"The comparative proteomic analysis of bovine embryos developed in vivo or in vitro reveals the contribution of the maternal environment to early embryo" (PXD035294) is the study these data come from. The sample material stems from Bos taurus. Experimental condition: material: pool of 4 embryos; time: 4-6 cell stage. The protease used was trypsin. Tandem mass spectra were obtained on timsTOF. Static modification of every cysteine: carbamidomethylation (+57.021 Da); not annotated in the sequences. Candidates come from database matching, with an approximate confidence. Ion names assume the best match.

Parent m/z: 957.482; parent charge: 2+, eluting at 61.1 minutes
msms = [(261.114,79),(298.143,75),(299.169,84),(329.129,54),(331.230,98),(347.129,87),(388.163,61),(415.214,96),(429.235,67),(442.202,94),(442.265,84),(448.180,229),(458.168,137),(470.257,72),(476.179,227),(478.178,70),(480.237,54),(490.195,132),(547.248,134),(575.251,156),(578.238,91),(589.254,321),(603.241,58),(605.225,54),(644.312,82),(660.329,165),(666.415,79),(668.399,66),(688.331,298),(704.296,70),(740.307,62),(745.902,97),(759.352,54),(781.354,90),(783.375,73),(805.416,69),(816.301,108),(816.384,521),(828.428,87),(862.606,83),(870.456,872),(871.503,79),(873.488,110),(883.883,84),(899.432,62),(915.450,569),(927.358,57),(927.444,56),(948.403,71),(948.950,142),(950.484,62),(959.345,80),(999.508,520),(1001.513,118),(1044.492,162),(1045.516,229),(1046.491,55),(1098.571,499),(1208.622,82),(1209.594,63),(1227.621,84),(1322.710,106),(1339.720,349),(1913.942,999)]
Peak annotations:
331.230: y3
870.456: y8
999.508: y9
1098.571: y10
1339.720: y12
347.129: b3
476.179: b4
575.251: b5
688.331: b6
816.384: b7
915.450: b8
1044.492: b9
1208.622: y11-H2O
1209.594: y11-NH3
1322.710: y12-NH3
899.432: y16-NH3^2+
329.129: b3-H2O
458.168: b4-H2O
448.180: a4
547.248: a5
660.329: a6
948.950: precursor-NH3^2+
1913.942: precursor
299.169: internal NAL
470.257: internal EVLQ
Proposed peptides:
1. VCSEVLQVEPDNVNALK (confidence 90%)
Mods: only the fixed ones
Formula: C81H136N22O29S
Explained intensity: 66%
Bonds covered: 8 of 16
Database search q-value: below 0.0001
From protein: DnaJ homolog subfamily C member 3 (DNAJC3, Q27968)
Position in protein: 328-344
Species: Bos taurus
Observed mass: 1912.949 Da
Order not shown by the fragments: V1-S3, P10-N14, A15-K17